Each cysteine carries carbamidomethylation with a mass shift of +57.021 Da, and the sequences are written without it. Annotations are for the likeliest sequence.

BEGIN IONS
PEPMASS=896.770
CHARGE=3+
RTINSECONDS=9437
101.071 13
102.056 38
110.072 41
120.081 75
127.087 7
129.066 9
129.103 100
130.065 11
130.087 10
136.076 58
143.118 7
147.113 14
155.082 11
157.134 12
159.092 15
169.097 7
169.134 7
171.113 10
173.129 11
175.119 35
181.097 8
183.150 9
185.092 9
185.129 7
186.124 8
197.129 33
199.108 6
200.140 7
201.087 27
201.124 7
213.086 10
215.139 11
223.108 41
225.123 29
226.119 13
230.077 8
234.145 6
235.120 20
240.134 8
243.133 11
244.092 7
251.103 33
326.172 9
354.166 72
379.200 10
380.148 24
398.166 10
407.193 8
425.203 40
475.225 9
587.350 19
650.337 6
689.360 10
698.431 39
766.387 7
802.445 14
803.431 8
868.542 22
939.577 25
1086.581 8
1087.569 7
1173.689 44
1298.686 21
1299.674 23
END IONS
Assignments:
120.081  F immonium
354.166  b3
1173.689  y11
110.072  H immonium
425.203  b4
698.431  y6
102.056  E immonium
175.119  y1
197.129  a2
225.123  b2
939.577  y9
868.542  y8
587.350  y11++
101.071  Q immonium
326.172  a3
407.193  b4-H2O
Proposed peptide: (pyro)-QLEALENDNFQDDPHAGLPQLGKR
Certainty: probable
PTMs: cyclisation to pyroglutamate on the N-terminus | Elemental formula: C116H178N34O40 | Monoisotopic mass: 2687.2940 Da | Bond coverage: 8 of 23 | Protein match: Zinc finger HIT domain-containing protein 1 (ZNHIT1, O43257) | Measured neutral mass: 2687.288 Da

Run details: Biological source: Homo sapiens. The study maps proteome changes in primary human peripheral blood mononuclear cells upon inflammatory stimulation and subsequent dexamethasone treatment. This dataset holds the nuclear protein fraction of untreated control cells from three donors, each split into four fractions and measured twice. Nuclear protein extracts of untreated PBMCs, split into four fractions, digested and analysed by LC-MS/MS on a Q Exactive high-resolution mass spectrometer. The sample: material: peripheral blood mononuclear cells; treatment: untreated control; extract: nuclear proteins; method: Q Exactive LC-MS/MS. Proteins were digested with trypsin. Dissociation method: HCD.